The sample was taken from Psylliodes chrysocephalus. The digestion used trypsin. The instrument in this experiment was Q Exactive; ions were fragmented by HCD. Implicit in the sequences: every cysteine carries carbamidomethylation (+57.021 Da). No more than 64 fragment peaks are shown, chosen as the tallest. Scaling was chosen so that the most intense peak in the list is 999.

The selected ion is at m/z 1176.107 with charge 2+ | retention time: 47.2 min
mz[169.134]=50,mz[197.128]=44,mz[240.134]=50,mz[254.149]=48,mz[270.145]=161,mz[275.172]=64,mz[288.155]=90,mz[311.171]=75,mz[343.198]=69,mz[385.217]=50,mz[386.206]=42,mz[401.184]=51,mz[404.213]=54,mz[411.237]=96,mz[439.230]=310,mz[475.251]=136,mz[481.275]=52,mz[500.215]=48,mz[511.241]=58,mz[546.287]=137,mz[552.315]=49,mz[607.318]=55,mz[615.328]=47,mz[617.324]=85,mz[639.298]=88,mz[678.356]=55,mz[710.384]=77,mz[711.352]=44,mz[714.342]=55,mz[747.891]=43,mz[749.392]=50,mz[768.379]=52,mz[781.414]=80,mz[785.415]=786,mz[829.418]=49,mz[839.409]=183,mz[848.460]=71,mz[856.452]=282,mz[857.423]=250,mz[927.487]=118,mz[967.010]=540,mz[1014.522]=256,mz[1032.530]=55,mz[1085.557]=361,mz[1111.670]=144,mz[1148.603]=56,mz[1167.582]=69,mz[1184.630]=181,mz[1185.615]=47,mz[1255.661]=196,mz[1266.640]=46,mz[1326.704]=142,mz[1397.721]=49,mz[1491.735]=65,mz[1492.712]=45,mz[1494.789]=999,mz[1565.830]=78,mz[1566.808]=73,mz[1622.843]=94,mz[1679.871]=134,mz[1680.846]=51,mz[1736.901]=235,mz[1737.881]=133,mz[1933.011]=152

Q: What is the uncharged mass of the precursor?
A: The calculation (m/z − 1.00728) × 2 returns 2350.199 Da.

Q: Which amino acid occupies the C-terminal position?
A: The residue is lysine (K).

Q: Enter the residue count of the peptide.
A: Length: 27 residues.

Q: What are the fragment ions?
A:
* 275.17 = y2 +QK
* 404.21 = y3 +E
* 475.25 = y4 +A
* 546.29 = y5 +A
* 617.32 = y6 +A
* 785.42 = y8 +PA
* 856.45 = y9 +A
* 927.49 = y10 +A
* 1014.52 = y11 +S
* 1085.56 = y12 +A
* 1184.63 = y13 +V
* 1255.66 = y14 +A
* 1326.70 = y15 +A
* 1494.79 = y17 +PA
* 747.89 = y17²⁺
* 1565.83 = y18 +A
* 1622.84 = y19 +G
* 1679.87 = y20 +G
* 1736.90 = y21 +G
* 1933.01 = y23 +PV
* 967.01 = y23²⁺
* 1032.53 = y24²⁺ +M
* 288.16 = b3 +LSS
* 857.42 = b10
* 1167.58 = b14
* 1266.64 = b15 +V
* 1566.81 = b19
* 386.21 = y3-H2O
* 270.15 = b3-H2O
* 401.18 = b4-H2O
* 711.35 = b8-H2O
* 839.41 = b10-H2O
* 829.42 = a10
* 169.13 = int. PV-CO
* 197.13 = int. PV
* 240.13 = int. APA
* 254.15 = int. PVG
* 311.17 = int. PVGG
* 439.23 = int. PVGGGA
* 481.28 = int. PAAAVA

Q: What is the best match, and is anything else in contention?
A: LSSMPVGGGAPAAAVASAAPAAAAEQK (99%)